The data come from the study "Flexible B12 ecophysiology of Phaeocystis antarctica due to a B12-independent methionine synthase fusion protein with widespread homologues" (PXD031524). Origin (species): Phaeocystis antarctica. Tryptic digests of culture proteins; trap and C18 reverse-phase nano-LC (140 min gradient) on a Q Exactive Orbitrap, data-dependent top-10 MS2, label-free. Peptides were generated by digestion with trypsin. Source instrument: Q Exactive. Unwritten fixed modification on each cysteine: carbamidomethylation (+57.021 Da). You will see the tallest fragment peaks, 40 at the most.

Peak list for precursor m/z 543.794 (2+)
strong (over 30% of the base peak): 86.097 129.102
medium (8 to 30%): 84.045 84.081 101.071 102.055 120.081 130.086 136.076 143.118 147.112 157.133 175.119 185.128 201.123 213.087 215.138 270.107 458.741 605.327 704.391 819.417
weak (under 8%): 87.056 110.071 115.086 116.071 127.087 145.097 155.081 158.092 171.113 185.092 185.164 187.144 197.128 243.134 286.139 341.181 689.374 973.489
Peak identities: 175.119 (y1 +R), 605.327 (y5), 704.391 (y6 +V), 819.417 (y7 +D), 458.741 (y8(2+) +P), 973.489 (y9 +G), 171.113 (b2 +IG), 158.092 (y1-NH3), 143.118 (a2), 127.087 (internal GP-CO), 155.081 (internal GP), 185.092 (internal PD-CO), 187.144 (internal LT-CO), 197.128 (internal LT-H2O), 213.087 (internal PD), 215.138 (internal LT), 243.134 (internal EL), 270.107 (internal GPD), 84.045 (Imm-E-H2O), 86.097 (Imm-L/I), 102.055 (Imm-E)
Ranked matches:
1. IGPDVSELTR - almost certain
Mods: none | Elemental formula: C46H79N13O17 | From protein: CRAL-TRIO domain-containing protein (PANT1444_LOCUS3549, A0A7S0HFD3) | Order not fixed by the main ion series: S6-T9